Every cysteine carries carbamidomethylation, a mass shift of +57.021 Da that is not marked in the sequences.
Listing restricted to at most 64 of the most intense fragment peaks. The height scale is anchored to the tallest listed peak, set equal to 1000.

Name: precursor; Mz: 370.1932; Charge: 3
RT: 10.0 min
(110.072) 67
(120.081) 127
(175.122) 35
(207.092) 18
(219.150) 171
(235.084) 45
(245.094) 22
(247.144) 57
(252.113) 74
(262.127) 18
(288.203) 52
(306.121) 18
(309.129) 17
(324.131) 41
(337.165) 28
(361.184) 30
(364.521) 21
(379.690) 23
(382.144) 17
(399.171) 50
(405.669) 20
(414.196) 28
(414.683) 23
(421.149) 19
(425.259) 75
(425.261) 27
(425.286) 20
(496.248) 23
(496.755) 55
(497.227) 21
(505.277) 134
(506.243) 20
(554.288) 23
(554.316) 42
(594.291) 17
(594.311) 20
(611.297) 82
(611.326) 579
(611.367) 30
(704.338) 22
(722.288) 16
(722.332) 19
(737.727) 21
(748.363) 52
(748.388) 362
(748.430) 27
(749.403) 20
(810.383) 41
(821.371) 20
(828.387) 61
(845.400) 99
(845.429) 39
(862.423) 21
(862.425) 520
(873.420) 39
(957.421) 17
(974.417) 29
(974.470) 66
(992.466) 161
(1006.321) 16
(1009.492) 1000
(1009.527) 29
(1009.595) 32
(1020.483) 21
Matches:
1. VFNHGEHIR [very high, 99%]
Monoisotopic mass: 1107.5574 Da | Explained intensity: 70% | Bonds covered: 7 of 8 | Source protein: Hemocyanin (C7M84_016210, A0A3R7Q123) | Precursor neutral mass: 1107.558 Da | Residues the ladder does not order: G5-E6
Fragment ions: {"y1 +R": 175.122, "y2 +I": 288.203, "y3 +H": 425.261, "y5 +GE": 611.326, "y6 +H": 748.388, "y7 +N": 862.425, "y8 +F": 1009.492, "b2 +VF": 247.144, "b3 +N": 361.184, "b7": 821.371, "y5-NH3": 594.291, "y7-NH3": 845.400, "y8-NH3": 992.466, "y8-H2O++": 496.248, "a2": 219.150, "prec-NH3+++": 364.521, "internal HGE-H2O": 306.121, "internal NHG": 309.129, "internal HGE": 324.131, "imm H": 110.072, "imm F": 120.081}

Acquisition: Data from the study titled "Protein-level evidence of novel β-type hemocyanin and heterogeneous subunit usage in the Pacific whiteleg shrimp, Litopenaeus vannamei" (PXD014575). Sampled organism(s): Penaeus vannamei. Sample details: material: hemolymph. Enzyme: trypsin. Acquisition was done on TripleTOF 5600.